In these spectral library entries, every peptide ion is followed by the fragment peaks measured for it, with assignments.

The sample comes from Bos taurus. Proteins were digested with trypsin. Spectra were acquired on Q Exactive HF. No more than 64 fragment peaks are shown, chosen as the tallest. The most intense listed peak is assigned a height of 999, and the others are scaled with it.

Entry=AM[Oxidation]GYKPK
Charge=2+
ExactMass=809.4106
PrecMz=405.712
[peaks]
(65.814, 21)
(70.066, 72) "immonium P"
(72.081, 37)
(74.061, 44)
(84.045, 22)
(84.081, 138) "immonium K-NH3"
(86.097, 41)
(101.107, 25) "immonium K"
(102.055, 19)
(104.053, 13) "immonium M"
(110.071, 25)
(127.087, 137)
(129.102, 736) "y1-H2O"
(129.118, 13)
(130.086, 34) "y1-NH3"
(136.076, 49) "immonium Y"
(138.055, 999)
(138.068, 13)
(147.113, 97) "y1"
(155.081, 339) "b2-CH4SO"
(175.118, 40)
(193.096, 17)
(202.053, 352)
(205.063, 21)
(212.102, 27) "b3-CH4SO"
(212.961, 27)
(219.079, 135) "b2"
(226.155, 137) "y2-H2O"
(244.137, 18)
(244.165, 341) "y2"
(276.100, 42) "b3"
(292.165, 22)
(296.677, 13) "y5^2"
(300.659, 21)
(315.667, 55)
(325.143, 17)
(328.673, 33)
(329.190, 84)
(329.684, 34)
(338.148, 15)
(338.194, 285) "y6-CH4SO^2"
(343.186, 19)
(347.688, 16)
(349.186, 39) "GYK internal"
(352.187, 16)
(354.251, 25) "y3-H2O"
(356.194, 167)
(361.686, 13)
(364.708, 151)
(368.128, 19) "M[Oxidation]GY internal"
(370.194, 235) "y6^2"
(372.259, 80) "y3"
(373.713, 300) "precursor-CH4SO^2"
(389.199, 13)
(411.167, 28) "a4"
(439.165, 17) "b4"
(503.264, 20) "b5-CH4SO"
(535.322, 36) "y4"
(574.334, 30)
(575.326, 13)
(592.236, 21)
(592.344, 552) "y5"
(675.377, 35) "y6-CH4SO"
(739.370, 24)
P(correct): 99%

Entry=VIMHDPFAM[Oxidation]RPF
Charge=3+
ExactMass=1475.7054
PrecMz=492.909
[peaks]
(102.055, 115)
(104.053, 83) "immonium M"
(110.072, 236) "immonium H"
(115.087, 91)
(120.081, 527) "immonium F"
(129.102, 218)
(136.076, 298)
(143.118, 172)
(147.113, 64)
(171.077, 103)
(175.119, 284)
(181.061, 95)
(181.096, 56)
(185.165, 544) "a2"
(189.087, 110)
(199.072, 108)
(201.123, 54)
(209.092, 96)
(213.160, 120) "b2"
(217.134, 89)
(227.175, 73)
(252.080, 75)
(253.093, 345)
(256.092, 58)
(263.138, 92) "y2"
(269.107, 374)
(288.203, 231)
(289.162, 56)
(298.648, 53) "b5^2"
(299.672, 84)
(323.670, 54)
(340.132, 93)
(341.182, 281)
(366.123, 59)
(369.175, 159)
(382.190, 83) "IMH internal"
(384.133, 354) "MHD internal"
(406.709, 151)
(419.240, 82) "y3"
(435.271, 666)
(441.220, 58) "y7^2"
(497.216, 114) "IMHD internal"
(502.275, 168) "y4-CH4SO"
(535.767, 61)
(566.274, 201) "y4"
(567.265, 110) "y9^2"
(573.314, 351) "y5-CH4SO"
(596.282, 160) "b5"
(598.334, 999)
(632.778, 62) "y10^2"
(633.286, 65)
(637.313, 282) "y5"
(646.333, 108)
(693.334, 88) "b6"
(711.415, 109)
(720.379, 77) "y6-CH4SO"
(762.350, 163)
(768.439, 291)
(784.372, 53) "y6"
(817.435, 356) "y7-CH4SO"
(855.469, 81)
(881.431, 343) "y7"
(932.471, 114)
(996.461, 98) "y8"
P(correct): 99%

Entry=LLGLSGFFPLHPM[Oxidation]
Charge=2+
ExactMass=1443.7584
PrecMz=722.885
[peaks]
(101.071, 111)
(110.071, 249) "immonium H"
(120.081, 999) "immonium F"
(127.453, 99)
(129.102, 277)
(136.076, 195)
(142.921, 111)
(143.118, 225)
(147.114, 189)
(160.068, 99)
(173.128, 175) "LS-CO internal"
(175.120, 181)
(199.180, 787) "a2"
(201.124, 231) "LS internal"
(215.139, 112)
(227.175, 581) "b2"
(235.119, 118) "HP internal"
(263.106, 288) "y2"
(284.197, 872) "b3"
(298.413, 113)
(299.103, 537)
(303.555, 315)
(348.202, 169) "PLH internal"
(353.220, 145)
(369.286, 168)
(400.164, 141) "y3"
(429.225, 109)
(610.298, 354) "y5"
(671.364, 113)
(699.353, 136)
(701.085, 140)
(743.362, 120)
(757.375, 336) "y6"
(786.391, 214)
(881.139, 149)
(961.457, 387) "y8"
(1048.489, 520) "y9"
(1218.601, 260) "y11"
P(correct): 95%
Other possibilities: LLGLSGFFPLHP[Oxidation]M (confidence 5%)